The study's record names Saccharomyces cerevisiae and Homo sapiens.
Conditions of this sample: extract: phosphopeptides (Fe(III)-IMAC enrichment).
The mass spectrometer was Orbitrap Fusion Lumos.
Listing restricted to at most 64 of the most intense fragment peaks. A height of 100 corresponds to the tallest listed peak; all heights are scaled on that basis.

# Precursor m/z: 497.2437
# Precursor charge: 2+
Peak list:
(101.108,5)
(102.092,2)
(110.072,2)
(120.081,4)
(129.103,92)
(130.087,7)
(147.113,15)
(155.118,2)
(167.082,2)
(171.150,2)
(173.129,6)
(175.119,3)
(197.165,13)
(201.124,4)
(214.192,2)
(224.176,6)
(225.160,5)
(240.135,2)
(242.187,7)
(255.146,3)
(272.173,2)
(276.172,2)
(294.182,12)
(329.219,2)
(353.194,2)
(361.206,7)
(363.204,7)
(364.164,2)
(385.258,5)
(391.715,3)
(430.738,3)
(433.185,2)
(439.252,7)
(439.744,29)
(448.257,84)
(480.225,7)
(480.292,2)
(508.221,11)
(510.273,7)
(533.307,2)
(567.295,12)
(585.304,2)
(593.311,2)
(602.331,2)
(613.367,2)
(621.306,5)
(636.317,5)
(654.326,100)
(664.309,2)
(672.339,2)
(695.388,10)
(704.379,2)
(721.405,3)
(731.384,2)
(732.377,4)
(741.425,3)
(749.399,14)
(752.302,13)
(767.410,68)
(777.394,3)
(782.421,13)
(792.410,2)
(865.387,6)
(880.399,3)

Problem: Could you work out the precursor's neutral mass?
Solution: Applying (m/z − 1.00728) × 2 yields 992.473 Da.

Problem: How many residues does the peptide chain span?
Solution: The peptide is 8 residues long.

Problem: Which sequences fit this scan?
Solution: KFSFS(ph)AVK
How sure: 0.98

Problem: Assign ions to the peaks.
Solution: 129.103: y1-H2O | 448.257: p-H3PO4^2 | 767.410: y7-H3PO4 | 147.113: y1 | 749.399: b7-H3PO4 | 510.273: b4 | 363.204: b3 | 130.087: y1-NH3 | 865.387: y7 | 101.108: a1 | 120.081: F immonium | 276.172: b2 | 533.307: y5-H3PO4

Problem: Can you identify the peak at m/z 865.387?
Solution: The m/z 865.387 peak is y7, meaning the last 7 residues (FSFSAVK), charge 1+.

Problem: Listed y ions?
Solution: y1 and y7.

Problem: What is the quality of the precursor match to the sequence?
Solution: m/z calculated: 497.2439. Resulting error: -0.4 ppm.